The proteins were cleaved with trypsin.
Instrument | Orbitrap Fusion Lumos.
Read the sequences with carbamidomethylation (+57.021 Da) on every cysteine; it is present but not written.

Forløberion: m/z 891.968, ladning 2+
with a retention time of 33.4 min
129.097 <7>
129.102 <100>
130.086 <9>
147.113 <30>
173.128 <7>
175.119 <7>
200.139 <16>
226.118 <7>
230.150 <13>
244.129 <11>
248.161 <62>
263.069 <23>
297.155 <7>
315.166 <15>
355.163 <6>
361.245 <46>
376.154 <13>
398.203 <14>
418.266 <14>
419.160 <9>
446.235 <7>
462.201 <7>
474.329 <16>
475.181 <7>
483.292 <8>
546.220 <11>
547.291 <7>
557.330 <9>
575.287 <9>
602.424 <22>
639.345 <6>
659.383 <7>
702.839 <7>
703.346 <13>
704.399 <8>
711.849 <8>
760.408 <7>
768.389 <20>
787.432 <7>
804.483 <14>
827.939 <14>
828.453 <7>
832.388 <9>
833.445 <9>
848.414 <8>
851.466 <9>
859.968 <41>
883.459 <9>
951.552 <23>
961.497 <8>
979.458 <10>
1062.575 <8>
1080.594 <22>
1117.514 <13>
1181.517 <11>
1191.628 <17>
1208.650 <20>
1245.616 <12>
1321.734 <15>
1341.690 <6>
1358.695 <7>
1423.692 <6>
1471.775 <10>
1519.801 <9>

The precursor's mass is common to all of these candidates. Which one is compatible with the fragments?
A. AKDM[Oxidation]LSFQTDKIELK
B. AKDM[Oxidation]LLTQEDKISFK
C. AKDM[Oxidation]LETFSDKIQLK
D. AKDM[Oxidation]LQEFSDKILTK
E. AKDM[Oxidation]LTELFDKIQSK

D (AKDM[Oxidation]LQEFSDKILTK).

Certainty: secure, 99%
Fragment annotation: y1 = 147.113, y2 = 248.161, y3 = 361.245, y4 = 474.329, y5 = 602.424, y7 = 804.483, y8 = 951.552, y9 = 1080.594, y10 = 1208.650, y11 = 1321.734, b2 = 200.139, b3 = 315.166, b4 = 462.201, b5 = 575.287, b6 = 703.346, b7 = 832.388, b8 = 979.458, b10 = 1181.517, b12++ = 711.849, b13++ = 768.389, y1-H2O = 129.102, y1-NH3 = 130.086, y2-H2O = 230.150, y9-H2O = 1062.575, y10-NH3 = 1191.628, y13-CH4SO = 1519.801, b3-H2O = 297.155, b4-CH4SO = 398.203, b6-CH4SO = 639.345, b10-CH4SO = 1117.514, b11-CH4SO = 1245.616, b12-CH4SO = 1358.695, b12-H2O++ = 702.839, b13-CH4SO = 1471.775, a5 = 547.291, p-CH4SO++ = 859.968, p-NH3++ = 883.459, internal KD = 244.129, internal DM[Oxidation] = 263.069, internal DM[Oxidation]L = 376.154